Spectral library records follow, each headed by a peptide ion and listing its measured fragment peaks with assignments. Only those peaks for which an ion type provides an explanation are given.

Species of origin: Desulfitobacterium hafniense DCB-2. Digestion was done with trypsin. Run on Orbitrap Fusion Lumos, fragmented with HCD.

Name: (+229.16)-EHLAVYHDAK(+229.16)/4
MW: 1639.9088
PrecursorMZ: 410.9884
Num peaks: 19
110.072 100 immonium H
136.077 35 immonium Y
230.172 68 cleaved tag
248.642 14 b2++
305.185 21 b3++
331.221 22 a1
340.704 30 b4++
350.207 21 y4++
359.217 57 b1
376.280 38 y1
416.160 6 int YHD
447.318 50 y2
468.282 22 a2
496.277 84 b2
562.346 57 y3
609.362 12 b3
680.400 20 b4
699.406 12 y4
779.469 7 b5
Certainty: very strong

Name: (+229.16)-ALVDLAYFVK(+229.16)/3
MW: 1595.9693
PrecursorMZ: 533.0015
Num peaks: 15
120.082 34 immonium F
136.077 88 immonium Y
230.172 16 cleaved tag
301.210 13 b1
376.280 49 y1
414.295 22 b2
475.349 57 y2
513.365 14 b3
604.408 6 y3-H2O
622.419 41 y3
628.393 100 b4
741.478 43 b5
785.482 17 y4
812.515 34 b6
975.581 5 b7
Certainty: very strong